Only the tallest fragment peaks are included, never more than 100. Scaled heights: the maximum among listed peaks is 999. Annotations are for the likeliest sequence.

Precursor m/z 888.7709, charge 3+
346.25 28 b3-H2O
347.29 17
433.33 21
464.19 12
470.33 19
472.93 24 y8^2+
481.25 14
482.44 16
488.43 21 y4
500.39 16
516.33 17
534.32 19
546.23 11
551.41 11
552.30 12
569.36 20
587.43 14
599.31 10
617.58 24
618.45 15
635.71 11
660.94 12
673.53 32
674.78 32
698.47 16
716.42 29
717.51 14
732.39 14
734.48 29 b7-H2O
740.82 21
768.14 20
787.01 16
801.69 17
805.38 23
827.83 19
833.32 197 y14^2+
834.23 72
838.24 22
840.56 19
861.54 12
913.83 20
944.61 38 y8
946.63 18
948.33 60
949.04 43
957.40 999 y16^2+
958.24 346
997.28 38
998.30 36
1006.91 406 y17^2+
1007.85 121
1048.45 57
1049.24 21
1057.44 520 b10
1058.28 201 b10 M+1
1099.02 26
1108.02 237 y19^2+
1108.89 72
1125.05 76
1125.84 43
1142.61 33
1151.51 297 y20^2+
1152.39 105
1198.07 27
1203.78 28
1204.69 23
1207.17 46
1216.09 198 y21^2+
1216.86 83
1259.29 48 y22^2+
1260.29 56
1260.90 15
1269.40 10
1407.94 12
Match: FSESTTVFTGQC[Carbamidomethyl]FIDRN[Deamidated]GKEVLK
Estimated confidence: strong
Alternatives: n/a
Modifications: carbamidomethylation on C12 and deamidation on N17 | Formula: C117H182N30O39S | Theoretical neutral mass: 2663.2901 Da | Error: +0.3 ppm | Intensity explained: 61% | Bonds covered: 10 of 22 | Taxon: Gallus gallus | Measured neutral mass: 2663.291 Da

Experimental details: The biological material was derived from Homo sapiens. Sample details: strain: MDA-MB-231; material: cells; extract: avidin pulldown of biotinylated proteins. The peptides come from proteins digested with trypsin. The data come from LTQ Orbitrap Velos. The fragment scans are low resolution (about ±0.5 m/z).